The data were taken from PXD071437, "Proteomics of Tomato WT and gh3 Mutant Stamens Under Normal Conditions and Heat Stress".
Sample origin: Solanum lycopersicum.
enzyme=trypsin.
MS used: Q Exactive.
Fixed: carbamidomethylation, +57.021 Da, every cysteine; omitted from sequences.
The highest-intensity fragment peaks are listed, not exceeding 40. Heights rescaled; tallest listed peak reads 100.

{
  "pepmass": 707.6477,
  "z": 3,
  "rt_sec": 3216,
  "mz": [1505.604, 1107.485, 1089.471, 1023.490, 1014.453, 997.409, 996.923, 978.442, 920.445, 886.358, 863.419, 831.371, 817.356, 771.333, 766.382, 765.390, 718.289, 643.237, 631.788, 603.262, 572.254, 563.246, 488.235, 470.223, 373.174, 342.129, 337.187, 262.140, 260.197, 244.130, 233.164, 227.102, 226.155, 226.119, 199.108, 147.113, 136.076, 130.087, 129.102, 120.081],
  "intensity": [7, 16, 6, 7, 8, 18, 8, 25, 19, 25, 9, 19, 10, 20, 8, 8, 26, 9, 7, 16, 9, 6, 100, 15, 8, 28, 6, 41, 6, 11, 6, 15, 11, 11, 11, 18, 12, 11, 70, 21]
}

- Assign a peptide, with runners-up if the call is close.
  KPEDWDDKEFIDDPEDK, 99%

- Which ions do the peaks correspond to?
  imm(F) at 120.081 | y1-H2O at 129.102 | y1-NH3 at 130.087 | y1 at 147.113 | b2 at 226.155 | b4-NH3^2+ at 227.102 | y2-H2O at 244.130 | y2 at 262.140 | b3-H2O at 337.187 | int PED at 342.129 | y3-H2O at 373.174 | b4 at 470.223 | y4 at 488.235 | b9-H2O^2+ at 563.246 | b9^2+ at 572.254 | y5 at 603.262 | int PEDWD at 643.237 | y6 at 718.289 | b6 at 771.333 | b13^2+ at 817.356 | y7 at 831.371 | b7 at 886.358 | y8 at 978.442 | y16^2+ at 996.923 | b8 at 1014.453 | y9-H2O at 1089.471 | y9 at 1107.485